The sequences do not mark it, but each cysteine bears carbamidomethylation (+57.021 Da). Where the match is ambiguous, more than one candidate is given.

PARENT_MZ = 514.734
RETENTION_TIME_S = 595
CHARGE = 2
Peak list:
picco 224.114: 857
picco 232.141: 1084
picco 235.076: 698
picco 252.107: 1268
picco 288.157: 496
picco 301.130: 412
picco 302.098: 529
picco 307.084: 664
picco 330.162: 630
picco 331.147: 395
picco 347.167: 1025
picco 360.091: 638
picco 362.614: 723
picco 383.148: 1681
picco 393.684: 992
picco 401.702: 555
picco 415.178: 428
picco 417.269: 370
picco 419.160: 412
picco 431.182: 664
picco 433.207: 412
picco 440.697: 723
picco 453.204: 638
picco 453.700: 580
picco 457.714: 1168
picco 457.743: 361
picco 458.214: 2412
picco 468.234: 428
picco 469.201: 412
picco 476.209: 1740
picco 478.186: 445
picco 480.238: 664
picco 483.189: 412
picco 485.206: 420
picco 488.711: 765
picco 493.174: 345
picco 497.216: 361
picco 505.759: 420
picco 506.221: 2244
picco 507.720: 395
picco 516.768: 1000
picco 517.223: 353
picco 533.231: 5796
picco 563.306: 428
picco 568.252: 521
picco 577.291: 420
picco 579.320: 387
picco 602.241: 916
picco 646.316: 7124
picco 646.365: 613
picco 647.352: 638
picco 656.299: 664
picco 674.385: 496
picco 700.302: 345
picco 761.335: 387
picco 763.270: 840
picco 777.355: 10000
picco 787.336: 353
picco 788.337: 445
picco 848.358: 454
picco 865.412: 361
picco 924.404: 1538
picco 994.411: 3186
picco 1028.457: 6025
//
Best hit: NHMLGEN[Deamidated]GR
P(correct): 0.98
PTMs: deamidation on N7; Monoisotopic mass: 1027.4505 Da; Backbone bonds with an ion: 7 of 8; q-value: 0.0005; Organism: Brucella abortus; Neutral mass: 1027.453 Da; Order taken from the database: G8-R9
Ions assigned:
777.355 → y7
646.316 → y6
1028.457 → p
533.231 → y5
506.221 → p-NH3 2+
476.209 → y4
383.148 → b3
252.107 → b2
457.714 → y8 2+
232.141 → y2
347.167 → y3
224.114 → a2
302.098 → int GEN[Deamidated]
415.178 → int LGEN[Deamidated]
419.160 → b8-NH3 2+

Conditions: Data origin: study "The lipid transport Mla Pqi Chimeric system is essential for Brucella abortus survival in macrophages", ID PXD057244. Sample from Brucella abortus. Experimental condition: material: cell lysate; extract: Strep-tag affinity pull-down of MpcA (MagStrep XT beads). The peptides come from proteins digested with trypsin. The peptides were measured on timsTOF Pro.